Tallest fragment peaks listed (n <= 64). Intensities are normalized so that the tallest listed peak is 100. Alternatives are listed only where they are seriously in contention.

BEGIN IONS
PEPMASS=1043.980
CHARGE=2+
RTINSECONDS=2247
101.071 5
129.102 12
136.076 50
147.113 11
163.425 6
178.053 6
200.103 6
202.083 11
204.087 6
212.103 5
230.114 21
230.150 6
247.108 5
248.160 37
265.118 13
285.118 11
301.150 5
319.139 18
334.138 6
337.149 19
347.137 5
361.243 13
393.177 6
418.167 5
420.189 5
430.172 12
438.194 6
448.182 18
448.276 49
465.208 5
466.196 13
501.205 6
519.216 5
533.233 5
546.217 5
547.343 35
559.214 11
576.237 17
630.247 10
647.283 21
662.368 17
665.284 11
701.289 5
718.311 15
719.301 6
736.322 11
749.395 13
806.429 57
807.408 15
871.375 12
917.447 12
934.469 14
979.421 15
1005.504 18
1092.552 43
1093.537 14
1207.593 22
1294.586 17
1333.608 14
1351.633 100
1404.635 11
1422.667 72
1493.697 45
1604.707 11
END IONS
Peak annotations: 147.113 -> y1 | 248.160 -> y2 | 361.243 -> y3 | 448.276 -> y4 | 547.343 -> y5 | 662.368 -> y6 | 749.395 -> y7 | 806.429 -> y8 | 934.469 -> y9 | 1005.504 -> y10 | 1092.552 -> y11 | 1207.593 -> y12 | 1351.633 -> y14 | 1422.667 -> y15 | 1493.697 -> y16 | 202.083 -> b3 | 466.196 -> b5 | 665.284 -> b7 | 736.322 -> b8 | 129.102 -> y1-H2O | 230.150 -> y2-H2O | 917.447 -> y9-NH3 | 1333.608 -> y14-H2O | 1404.635 -> y15-H2O | 347.137 -> b4-H2O | 448.182 -> b5-H2O | 576.237 -> b6-H2O | 647.283 -> b7-H2O | 718.311 -> b8-H2O | 719.301 -> b8-NH3 | 438.194 -> a5 | 200.103 -> internal-QA | 212.103 -> internal-TQ-H2O | 230.114 -> internal-TQ | 247.108 -> internal-YT-H2O | 265.118 -> internal-YT | 301.150 -> internal-TQA | 393.177 -> internal-YTQ | 101.071 -> immonium Q | 136.076 -> immonium Y
Peptide matches:
* GGSYTQAAGSDSAQGSDVSLTK, probability 0.99
Monoisotopic mass: 2085.9451 Da
Observed mass: 2085.945 Da
Residues whose order the peaks leave open: G1-S3, Y4-T5, G9-S10

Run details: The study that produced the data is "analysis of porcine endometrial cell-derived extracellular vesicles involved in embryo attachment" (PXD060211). Source species: Sus scrofa domesticus. Recorded for this sample: strain: primary endometrial cells; material: extracellular vesicles from cell culture medium; medium: DMEM without fetal bovine serum. Protease: trypsin. Mass spectrometer: Q Exactive.